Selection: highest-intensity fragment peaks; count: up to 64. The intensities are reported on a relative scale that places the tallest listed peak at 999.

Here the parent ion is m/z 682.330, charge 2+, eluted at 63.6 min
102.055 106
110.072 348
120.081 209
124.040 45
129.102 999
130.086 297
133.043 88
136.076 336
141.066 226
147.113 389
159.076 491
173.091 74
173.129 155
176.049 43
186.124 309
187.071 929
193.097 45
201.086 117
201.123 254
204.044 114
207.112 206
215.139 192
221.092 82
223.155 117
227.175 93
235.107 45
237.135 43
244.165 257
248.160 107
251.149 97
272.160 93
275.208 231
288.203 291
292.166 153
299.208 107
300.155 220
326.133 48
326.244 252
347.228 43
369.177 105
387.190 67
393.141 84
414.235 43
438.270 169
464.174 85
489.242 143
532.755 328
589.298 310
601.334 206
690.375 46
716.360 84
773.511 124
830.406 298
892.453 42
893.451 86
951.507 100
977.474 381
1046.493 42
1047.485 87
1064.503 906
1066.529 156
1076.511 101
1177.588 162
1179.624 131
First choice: GEISFNDYYKK
Chance of being right: 99%
Elemental formula: C63H90N14O20; Monoisotopic mass: 1362.6456 Da; Cleavages seen: 9 of 10; Residues whose order the peaks leave open: G1-E2
Assigned peaks:
* 102.055 = imm E
* 120.081 = imm F
* 129.102 = y1-18
* 130.086 = y1-17
* 136.076 = imm Y
* 147.113 = y1
* 159.076 = a2
* 173.129 = int. IS-28
* 187.071 = b2
* 201.123 = int. IS
* 207.112 = int. SF-28
* 235.107 = int. SF
* 272.160 = a3
* 275.208 = y2
* 292.166 = int. YK
* 300.155 = b3
* 369.177 = b4-18
* 387.190 = b4
* 393.141 = int. NDY
* 438.270 = y3
* 464.174 = int. SFND
* 489.242 = y7(2+)
* 532.755 = y8(2+)
* 589.298 = y9(2+)
* 601.334 = y4
* 716.360 = y5
* 830.406 = y6
* 977.474 = y7
* 1046.493 = y8-18
* 1047.485 = y8-17
* 1064.503 = y8
* 1177.588 = y9

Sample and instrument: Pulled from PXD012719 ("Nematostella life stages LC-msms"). The sample analysed here came from Nematostella vectensis. Enzyme: trypsin. MS2 spectra: HCD, acquired on Q Exactive.